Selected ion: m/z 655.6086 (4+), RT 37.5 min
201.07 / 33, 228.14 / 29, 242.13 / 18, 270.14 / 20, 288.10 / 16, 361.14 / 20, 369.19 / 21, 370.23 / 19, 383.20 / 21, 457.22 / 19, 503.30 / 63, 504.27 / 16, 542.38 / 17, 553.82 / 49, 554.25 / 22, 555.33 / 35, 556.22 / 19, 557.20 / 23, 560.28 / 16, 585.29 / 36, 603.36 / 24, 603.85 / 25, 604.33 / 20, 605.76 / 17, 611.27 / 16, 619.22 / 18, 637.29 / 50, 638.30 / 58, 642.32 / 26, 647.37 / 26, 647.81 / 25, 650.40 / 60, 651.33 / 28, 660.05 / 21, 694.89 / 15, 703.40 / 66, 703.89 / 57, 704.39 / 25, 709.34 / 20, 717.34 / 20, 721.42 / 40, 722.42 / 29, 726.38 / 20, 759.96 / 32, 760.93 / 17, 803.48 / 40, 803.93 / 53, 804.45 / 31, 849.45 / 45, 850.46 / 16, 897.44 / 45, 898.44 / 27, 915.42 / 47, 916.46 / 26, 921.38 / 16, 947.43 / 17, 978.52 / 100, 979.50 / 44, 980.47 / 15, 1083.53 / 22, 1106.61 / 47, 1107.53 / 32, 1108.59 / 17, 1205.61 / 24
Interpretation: KQLGQSEGSVSLSLVKEQAFGGLTR
Certainty: almost certain
Chemical formula: C113H191N33O38 | Mass error: +1.0 ppm | Matched intensity: 48% | Cleavages seen: 14 of 24 | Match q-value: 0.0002 | Source protein: RNA exonuclease 4 (REXO4, Q9GZR2) | Location: 218-242 | Precursor neutral mass: 2618.405 Da | Stretches of unproven order: K1-Q5, E7-S9, G21-R25
Ion assignments: 503.30 (y5) | 504.27 (y5 M+1) | 553.82 (y10^2) | 555.33 (b5) | 603.36 (y11^2) | 642.32 (b6) | 650.40 (y6) | 660.05 (y12^2) | 703.40 (y13^2) | 721.42 (y7) | 759.96 (y14^2) | 803.93 (y15^2) | 849.45 (y8) | 850.46 (y8 M+1) | 897.44 (b9-H2O) | 915.42 (b9) | 916.46 (b9 M+1) | 978.52 (y9) | 979.50 (y9 M+1) | 1083.53 (b11-H2O) | 1106.61 (y10) | 1107.53 (y10 M+1) | 1205.61 (y11)

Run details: The analysed material came from Homo sapiens. Sample conditions: strain: HEK293A; material: cells; genotype: co-transfected NTD-RRP1B and CTD-PP1g split TurboID; treatment: biotin labeling; time: 4 h biotin labeling; extract: streptavidin affinity purification, on-bead digestion. The digest was prepared with trypsin. Tandem mass spectra were obtained on LTQ Orbitrap by means of HCD fragmentation. Fragments were measured at unit resolution, so match them within 0.5 m/z.